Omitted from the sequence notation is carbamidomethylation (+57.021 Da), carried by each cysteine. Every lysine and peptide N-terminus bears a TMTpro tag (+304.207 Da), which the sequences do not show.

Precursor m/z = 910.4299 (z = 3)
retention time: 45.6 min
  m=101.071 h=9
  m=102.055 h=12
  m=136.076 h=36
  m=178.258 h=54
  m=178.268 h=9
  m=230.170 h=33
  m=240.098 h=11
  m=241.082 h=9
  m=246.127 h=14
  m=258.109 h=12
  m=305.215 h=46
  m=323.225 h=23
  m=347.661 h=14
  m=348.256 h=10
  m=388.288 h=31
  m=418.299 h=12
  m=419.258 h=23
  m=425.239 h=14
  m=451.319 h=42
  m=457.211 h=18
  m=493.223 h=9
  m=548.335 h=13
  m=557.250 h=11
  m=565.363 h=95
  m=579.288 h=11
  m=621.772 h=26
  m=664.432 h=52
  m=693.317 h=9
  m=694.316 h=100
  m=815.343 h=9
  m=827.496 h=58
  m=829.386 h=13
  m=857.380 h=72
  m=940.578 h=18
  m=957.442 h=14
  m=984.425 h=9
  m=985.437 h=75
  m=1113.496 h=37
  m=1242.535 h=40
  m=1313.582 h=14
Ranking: {"NCDYQQEADNSCIYVNK": 0.99}
Modified residues: only the fixed ones
Mass error: -1.4 ppm
Intensity explained: 72%
Protein: DNA-directed RNA polymerase II subunit RPB9 (Polr2i, P60898)
Position in protein: 41-57
Protein's organism: Mus musculus
Measured neutral mass: 2728.268 Da
Residues the ladder does not order: D9-C12
Peaks accounted for: 451.319 (y(1)), 565.363 (y(2)), 664.432 (y(3)), 827.496 (y(4)), 940.578 (y(5)), 419.258 (b(1)), 579.288 (b(2)), 694.316 (b(3)), 857.380 (b(4)), 985.437 (b(5)), 1113.496 (b(6)), 1242.535 (b(7)), 1313.582 (b(8)), 548.335 (y(2)-NH3), 829.386 (a(4)), 957.442 (a(5)), 240.098 (internal QE-H2O), 258.109 (internal QE), 101.071 (imm Q), 102.055 (imm E), 136.076 (imm Y), 305.215 (intact tag)

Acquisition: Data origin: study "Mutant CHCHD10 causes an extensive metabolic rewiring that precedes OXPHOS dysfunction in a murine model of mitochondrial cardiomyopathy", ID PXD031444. The sample analysed here came from Mus musculus. The sample: material: heart. Proteolytic enzyme: trypsin. How were the spectra acquired? On Orbitrap Fusion Lumos, using HCD.